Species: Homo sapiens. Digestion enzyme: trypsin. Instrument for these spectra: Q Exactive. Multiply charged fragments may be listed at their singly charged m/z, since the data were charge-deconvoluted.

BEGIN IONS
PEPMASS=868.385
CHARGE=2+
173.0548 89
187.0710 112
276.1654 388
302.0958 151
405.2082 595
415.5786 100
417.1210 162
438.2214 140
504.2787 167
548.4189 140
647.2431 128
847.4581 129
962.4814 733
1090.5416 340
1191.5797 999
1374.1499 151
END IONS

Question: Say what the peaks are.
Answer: {"y2 +TR": 276.1654, "y3 +E": 405.2082, "y4 +V": 504.2787, "y7 +TEL": 847.4581, "y8 +D": 962.4814, "y9 +Q": 1090.5416, "y10 +T": 1191.5797, "b2 +DG": 173.0548, "b3 +E": 302.0958, "b4 +D": 417.1210, "GE internal": 187.0710}

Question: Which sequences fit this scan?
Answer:
  DGEDQTQDTELVETR (0.99)

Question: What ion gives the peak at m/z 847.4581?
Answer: That peak, m/z 847.4581, is y7: the last 7 residues (TELVETR), charge 1+.

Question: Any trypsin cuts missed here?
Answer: Count: 0.